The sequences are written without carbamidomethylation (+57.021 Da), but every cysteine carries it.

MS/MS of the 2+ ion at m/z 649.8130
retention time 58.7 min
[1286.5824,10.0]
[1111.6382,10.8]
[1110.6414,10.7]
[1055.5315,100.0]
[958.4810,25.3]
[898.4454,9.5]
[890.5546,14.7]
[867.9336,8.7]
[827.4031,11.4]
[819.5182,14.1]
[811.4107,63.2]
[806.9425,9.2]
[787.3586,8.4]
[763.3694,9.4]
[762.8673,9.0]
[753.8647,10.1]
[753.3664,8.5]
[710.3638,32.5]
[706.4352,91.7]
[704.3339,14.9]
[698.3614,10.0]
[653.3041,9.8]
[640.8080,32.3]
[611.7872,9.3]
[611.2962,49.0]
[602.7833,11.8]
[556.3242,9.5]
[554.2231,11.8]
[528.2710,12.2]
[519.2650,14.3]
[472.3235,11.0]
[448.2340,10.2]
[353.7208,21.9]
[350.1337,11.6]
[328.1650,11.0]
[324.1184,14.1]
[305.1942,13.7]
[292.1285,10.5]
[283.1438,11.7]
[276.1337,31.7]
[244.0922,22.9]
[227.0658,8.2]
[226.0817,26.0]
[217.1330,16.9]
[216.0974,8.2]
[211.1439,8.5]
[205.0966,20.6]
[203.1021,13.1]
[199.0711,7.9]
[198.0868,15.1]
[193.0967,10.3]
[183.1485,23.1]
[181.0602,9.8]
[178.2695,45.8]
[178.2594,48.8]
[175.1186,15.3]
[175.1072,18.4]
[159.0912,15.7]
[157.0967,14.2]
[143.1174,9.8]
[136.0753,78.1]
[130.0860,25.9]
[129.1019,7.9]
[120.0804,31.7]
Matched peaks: y1 +R = 175.12 | y4 +MAA = 448.23 | y5 +Y = 611.30 | y6 +V = 710.36 | y7 +T = 811.41 | y8 +F = 958.48 | y9 +P = 1055.53 | y9^2 = 528.27 | b2 +QD = 244.09 | y9-H2O^2 = 519.27 | b2-H2O = 226.08 | b2-NH3 = 227.07 | b3-NH3 = 324.12 | a2 = 216.10 | p-H2O^2 = 640.81 | Imm-F = 120.08 | Imm-Y = 136.08
Matches:
1. QDPFTVYMAAR, confident, 99%
Elemental formula: C58H87N15O17S
Theoretical neutral mass: 1297.6125 Da
Share of listed intensity explained: 42%
Bonds covered: 7 of 10
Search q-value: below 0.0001
Neutral mass: 1297.611 Da
Order not fixed by the main ion series: Q1-D2, M8-A10
Apparently also in the isolation window: FGAVWTGDNTAEWDHLK (3+), giving b2 = 205.10 | b3 = 276.13 | y5 = 698.36 | y6 = 827.40 | y7 = 898.45

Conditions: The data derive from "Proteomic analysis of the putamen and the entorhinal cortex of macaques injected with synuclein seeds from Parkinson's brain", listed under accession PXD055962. Sample conditions: organism: Papio (baboon). Digestion of the proteins employed trypsin. The measurements used Orbitrap Fusion Lumos as the mass spectrometer and HCD for fragmentation.